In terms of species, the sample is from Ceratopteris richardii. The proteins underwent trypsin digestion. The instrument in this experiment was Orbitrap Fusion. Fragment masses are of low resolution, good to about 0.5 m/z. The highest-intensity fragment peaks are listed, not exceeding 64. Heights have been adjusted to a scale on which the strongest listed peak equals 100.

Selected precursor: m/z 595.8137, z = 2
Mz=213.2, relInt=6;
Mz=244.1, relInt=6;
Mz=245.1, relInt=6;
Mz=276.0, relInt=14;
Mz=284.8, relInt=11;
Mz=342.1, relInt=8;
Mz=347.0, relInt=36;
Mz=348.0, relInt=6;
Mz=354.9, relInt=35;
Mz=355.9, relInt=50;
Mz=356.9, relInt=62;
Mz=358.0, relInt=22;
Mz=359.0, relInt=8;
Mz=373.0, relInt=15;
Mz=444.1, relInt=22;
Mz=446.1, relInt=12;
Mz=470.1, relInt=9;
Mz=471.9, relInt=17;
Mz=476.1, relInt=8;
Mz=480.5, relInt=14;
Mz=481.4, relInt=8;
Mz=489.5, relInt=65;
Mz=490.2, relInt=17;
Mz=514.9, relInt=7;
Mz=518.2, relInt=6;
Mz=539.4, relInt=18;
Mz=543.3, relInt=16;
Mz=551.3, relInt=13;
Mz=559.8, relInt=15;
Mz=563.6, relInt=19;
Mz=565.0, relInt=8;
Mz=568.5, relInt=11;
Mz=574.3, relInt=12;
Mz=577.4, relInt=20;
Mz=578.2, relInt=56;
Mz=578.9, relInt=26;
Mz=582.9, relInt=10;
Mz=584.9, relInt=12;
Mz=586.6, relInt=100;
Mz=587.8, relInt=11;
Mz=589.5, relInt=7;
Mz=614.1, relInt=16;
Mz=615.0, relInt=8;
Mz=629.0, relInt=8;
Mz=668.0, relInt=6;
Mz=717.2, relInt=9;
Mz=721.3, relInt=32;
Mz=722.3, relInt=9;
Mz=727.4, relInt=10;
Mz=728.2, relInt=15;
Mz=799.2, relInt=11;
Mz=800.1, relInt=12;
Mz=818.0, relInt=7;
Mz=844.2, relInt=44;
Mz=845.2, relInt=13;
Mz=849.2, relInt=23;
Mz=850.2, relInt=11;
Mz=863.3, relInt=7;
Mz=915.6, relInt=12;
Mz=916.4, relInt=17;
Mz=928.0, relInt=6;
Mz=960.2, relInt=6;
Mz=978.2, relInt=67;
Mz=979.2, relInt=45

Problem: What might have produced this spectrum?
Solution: IVEQM[+15.9949]QVATR
Reliability: 99%

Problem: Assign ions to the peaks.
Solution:
b2: 213.2
y2: 276.0
b3: 342.1
y3: 347.0
y4: 446.1
b4: 470.1
y8^2+: 489.5
y9^2+: 539.4
y5: 574.3
p-H2O^2+: 586.6
y6: 721.3
y6 isotope: 722.3
b6-NH3: 728.2
b7: 844.2
b7 isotope: 845.2
y7: 849.2
y7 isotope: 850.2
y8-H2O: 960.2
y8: 978.2
y8 isotope: 979.2

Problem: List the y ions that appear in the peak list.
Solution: y2, y3, y4, y5, y6, y7, y8 and y9.

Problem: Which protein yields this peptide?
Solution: Uncharacterized protein (KP509_37G060700, A0A8T2Q9V6), residues 1411 to 1420.

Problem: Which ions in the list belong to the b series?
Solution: b2, b3, b4 and b7.